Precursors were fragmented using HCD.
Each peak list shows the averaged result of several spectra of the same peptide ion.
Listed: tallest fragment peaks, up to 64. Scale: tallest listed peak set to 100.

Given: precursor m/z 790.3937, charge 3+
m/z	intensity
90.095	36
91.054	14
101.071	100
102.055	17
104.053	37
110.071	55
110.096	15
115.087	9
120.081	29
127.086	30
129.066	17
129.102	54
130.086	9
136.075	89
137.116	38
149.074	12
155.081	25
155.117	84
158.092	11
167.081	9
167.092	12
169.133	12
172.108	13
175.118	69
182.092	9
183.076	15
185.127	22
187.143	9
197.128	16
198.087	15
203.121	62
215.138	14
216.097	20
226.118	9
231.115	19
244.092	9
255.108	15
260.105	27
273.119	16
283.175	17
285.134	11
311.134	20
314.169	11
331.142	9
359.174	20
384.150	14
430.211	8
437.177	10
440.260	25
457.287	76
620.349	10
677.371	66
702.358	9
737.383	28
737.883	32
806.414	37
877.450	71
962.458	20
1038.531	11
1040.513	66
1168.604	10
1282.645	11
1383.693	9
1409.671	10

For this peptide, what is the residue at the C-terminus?
R = arginine.

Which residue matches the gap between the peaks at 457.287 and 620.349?
Delta = 163.062; match: tyrosine (Y) (residue mass 163.063).

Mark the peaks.
y1 +R at 175.118, y4 +PGK at 457.287, y5 +Y at 620.349, y6 +G at 677.371, y7 +E at 806.414, y8 +A at 877.450, y9 +Y at 1040.513, y10 +K at 1168.604, y11 +N at 1282.645, y12 +T at 1383.693, b2 +VM at 231.115, b3 +Q at 359.174, b4 +A at 430.211, y1-NH3 at 158.092, y3-NH3++ at 172.108, y4-NH3 at 440.260, a2 at 203.121, int PG-CO at 127.086, int PG at 155.081, int LT-CO at 187.143, int LT-H2O at 197.128, int TN-H2O at 198.087, int LT at 215.138, int TN at 216.097, int MQ at 260.105, int PGK at 283.175, int MQA at 331.142, imm Q at 101.071, imm E at 102.055, imm M at 104.053, imm Y at 136.075

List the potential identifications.
VMQAQGS(carb)QLTNKYAEGYPGKR
Confidence in the match: firm
Close rivals: none

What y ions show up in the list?
y1, y4, y5, y6, y7, y8, y9, y10, y11 and y12.